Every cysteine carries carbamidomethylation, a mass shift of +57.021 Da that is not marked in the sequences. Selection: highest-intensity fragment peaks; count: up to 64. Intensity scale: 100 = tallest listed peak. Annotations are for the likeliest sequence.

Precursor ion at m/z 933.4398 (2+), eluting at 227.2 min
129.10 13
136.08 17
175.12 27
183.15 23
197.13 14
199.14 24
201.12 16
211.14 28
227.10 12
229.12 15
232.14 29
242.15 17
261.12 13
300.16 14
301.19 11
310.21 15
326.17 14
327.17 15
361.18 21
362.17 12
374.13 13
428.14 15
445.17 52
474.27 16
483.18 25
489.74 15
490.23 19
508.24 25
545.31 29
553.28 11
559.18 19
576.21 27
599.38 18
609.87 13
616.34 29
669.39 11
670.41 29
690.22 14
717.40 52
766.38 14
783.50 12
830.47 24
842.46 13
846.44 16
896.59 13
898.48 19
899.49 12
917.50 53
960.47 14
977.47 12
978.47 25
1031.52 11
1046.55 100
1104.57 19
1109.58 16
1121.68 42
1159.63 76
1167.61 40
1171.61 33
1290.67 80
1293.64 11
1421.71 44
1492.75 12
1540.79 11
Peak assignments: 175.12 is y1 | 232.14 is y2 | 361.18 is y3 | 474.27 is y4 | 545.31 is y5 | 616.34 is y6 | 830.47 is y8 | 917.50 is y9 | 1046.55 is y10 | 1159.63 is y11 | 1290.67 is y12 | 1421.71 is y13 | 1492.75 is y14 | 374.13 is b4 | 445.17 is b5 | 576.21 is b6 | 899.49 is y9-H2O | 428.14 is b5-NH3 | 559.18 is b6-NH3 | 690.22 is b7-NH3 | 201.12 is internal-SL | 300.16 is internal-IEG
Proposed peptides:
* DSGNAMMIESLTAAIEGR: secure
Monoisotopic mass: 1864.8659 Da
Mass error: -0.5 ppm
Intensity explained: 48%
Bonds covered: 13 of 17
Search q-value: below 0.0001

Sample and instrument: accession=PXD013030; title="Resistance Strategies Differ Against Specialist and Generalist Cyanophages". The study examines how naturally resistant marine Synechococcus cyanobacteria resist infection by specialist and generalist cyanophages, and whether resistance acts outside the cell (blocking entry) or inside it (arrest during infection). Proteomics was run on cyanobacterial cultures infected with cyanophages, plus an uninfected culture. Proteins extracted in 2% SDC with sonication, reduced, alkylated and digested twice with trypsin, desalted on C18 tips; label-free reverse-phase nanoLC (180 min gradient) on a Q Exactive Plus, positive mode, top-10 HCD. Recorded for this sample: organism: Synechococcus; treatment: cyanophage infection. Peptides were produced with trypsin as the protease. Fragmentation = HCD.